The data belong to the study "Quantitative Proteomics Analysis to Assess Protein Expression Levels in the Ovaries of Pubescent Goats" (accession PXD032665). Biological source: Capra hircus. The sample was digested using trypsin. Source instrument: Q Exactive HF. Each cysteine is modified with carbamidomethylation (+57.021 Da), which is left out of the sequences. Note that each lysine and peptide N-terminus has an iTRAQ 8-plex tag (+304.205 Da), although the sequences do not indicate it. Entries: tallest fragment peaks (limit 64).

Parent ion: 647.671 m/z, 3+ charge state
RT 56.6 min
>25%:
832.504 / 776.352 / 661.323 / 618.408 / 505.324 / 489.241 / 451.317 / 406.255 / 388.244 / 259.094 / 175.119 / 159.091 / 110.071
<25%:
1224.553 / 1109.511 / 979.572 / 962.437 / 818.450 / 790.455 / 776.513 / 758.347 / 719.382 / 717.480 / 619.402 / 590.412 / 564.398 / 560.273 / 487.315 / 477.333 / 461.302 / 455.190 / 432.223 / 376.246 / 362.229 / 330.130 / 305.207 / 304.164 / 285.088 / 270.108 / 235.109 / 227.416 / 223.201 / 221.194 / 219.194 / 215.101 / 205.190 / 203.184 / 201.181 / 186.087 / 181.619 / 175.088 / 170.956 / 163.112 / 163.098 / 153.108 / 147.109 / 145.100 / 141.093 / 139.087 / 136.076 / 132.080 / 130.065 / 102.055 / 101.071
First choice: TVLVDFWDTAGQER (confidence 99%)
Formula: C80[13C]7H133N22[15N]O27
Explained intensity: 55%
Backbone bonds with an ion: 13 of 13
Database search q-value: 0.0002
Observed mass: 1939.991 Da
Residues whose order the peaks leave open: none
Marked peaks:
imm(Q)	101.071
imm(E)	102.055
imm(W)	159.091
y1	175.119
GQ internal	186.087
VD internal	215.101
y2	304.164
b1	406.255
y3	432.223
a2	477.333
b2-H2O	487.315
y4	489.241
b2	505.324
y5	560.273
a3	590.412
b3	618.408
y6	661.323
b4	717.480
y7-H2O	758.347
y7	776.352
b5	832.504
y8	962.437
b6	979.572
y9	1109.511